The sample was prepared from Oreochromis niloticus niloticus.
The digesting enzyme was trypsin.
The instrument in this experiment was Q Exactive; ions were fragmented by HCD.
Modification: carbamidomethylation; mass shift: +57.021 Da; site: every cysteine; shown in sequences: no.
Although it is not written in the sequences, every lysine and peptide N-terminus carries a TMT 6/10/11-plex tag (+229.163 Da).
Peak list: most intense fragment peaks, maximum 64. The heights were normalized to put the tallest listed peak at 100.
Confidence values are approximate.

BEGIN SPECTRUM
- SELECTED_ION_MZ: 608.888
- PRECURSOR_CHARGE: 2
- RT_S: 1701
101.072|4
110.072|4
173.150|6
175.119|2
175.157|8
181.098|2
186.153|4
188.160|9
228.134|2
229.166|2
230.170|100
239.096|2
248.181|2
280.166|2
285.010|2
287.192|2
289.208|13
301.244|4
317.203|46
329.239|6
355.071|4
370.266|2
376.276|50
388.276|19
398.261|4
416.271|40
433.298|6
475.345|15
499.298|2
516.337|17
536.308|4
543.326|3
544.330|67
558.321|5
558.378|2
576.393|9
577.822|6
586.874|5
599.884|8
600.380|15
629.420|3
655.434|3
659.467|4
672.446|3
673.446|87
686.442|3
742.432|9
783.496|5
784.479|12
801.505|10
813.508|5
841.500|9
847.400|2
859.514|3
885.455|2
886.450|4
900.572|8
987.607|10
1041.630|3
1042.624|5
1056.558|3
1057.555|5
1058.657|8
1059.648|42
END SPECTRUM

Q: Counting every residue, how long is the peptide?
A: The peptide has 7 residues.

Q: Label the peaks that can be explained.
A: 376.276 (y1 +K), 475.345 (y2 +V), 576.393 (y3 +T), 673.446 (y4 +P), 801.505 (y5 +Q), 900.572 (y6 +V), 317.203 (b1 +S), 416.271 (b2 +V), 544.330 (b3 +Q), 742.432 (b5 +PT), 841.500 (b6 +V), 558.378 (y3-H2O), 655.434 (y4-H2O), 783.496 (y5-H2O), 784.479 (y5-NH3), 398.261 (b2-H2O), 289.208 (a1), 388.276 (a2), 516.337 (a3), 813.508 (a6), 599.884 (precursor-H2O(2+)), 600.380 (precursor-NH3(2+)), 228.134 (VQ internal), 101.072 (immonium Q), 230.170 (intact tag)

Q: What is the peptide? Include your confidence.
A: SVQPTVK (prob. 99%)

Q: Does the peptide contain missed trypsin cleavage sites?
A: None were missed.

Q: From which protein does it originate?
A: MHC class II antigen beta chain (Orni-DAB, A0A6M3RT27), residues 109 to 115.